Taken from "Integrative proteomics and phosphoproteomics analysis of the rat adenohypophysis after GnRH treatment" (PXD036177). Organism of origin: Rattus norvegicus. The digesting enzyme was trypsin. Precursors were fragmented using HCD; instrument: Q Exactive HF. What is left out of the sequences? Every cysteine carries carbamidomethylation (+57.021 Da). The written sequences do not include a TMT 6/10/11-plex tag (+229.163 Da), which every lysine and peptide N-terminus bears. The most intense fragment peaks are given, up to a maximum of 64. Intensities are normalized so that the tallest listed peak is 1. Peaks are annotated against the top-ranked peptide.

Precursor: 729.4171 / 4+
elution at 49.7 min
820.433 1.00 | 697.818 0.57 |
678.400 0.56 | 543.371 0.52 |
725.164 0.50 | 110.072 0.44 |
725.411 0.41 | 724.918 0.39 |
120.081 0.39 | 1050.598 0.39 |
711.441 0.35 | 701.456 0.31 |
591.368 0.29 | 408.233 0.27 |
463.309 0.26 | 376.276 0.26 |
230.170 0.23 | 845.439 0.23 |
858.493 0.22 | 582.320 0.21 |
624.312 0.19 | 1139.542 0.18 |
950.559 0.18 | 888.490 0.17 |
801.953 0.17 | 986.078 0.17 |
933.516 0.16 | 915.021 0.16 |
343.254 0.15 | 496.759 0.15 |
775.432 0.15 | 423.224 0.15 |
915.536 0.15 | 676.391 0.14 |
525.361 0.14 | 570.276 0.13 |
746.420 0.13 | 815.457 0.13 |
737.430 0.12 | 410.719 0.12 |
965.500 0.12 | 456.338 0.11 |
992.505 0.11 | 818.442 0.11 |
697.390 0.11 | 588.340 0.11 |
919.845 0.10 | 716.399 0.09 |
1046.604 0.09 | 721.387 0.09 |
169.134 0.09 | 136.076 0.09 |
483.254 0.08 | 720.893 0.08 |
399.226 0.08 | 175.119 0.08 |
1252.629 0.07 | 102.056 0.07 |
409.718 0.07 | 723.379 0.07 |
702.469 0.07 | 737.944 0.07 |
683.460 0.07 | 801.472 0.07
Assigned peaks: 376.276: y1 +K; 463.309: y2 +S; 591.368: y3 +Q; 678.400: y4 +S; 815.457: y5 +H; 408.233: y5^2+; 676.391: y14^3+; 343.254: b1 +L; 888.490: b6; 737.430: b9^2+ +LKD; 801.953: b10^2+ +E; 858.493: b11^2+ +L; 950.559: b13^2+ +LA; 986.078: b14^2+ +A; 1050.598: b15^2+ +E; 746.420: b16^3+ +H; 775.432: b17^3+ +S; 399.226: y5-18^2+; 724.918: precursor-18^4+; 725.164: precursor-17^4+; 102.056: imm(E); 110.072: imm(H); 230.170: whole tag; 725.411: precursor-17^4+ M+1
Proposed sequence: LSEITDLKDELLAAEHSQSK
Assignment confidence: 95%
Formula: C119[13C]12H219N28[15N]3O42
Monoisotopic mass: 2913.6268 Da
Precursor mass error: +4.3 ppm
Intensity explained: 46%
Backbone bonds with an ion: 12 of 19
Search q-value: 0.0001
From protein: Spectrin alpha chain, erythrocytic 1 (Spta1, D4A678)
Location: 1981-2000
Organism: Rattus norvegicus
Stretches of unproven order: S2-D6, L7-D9, L12-A13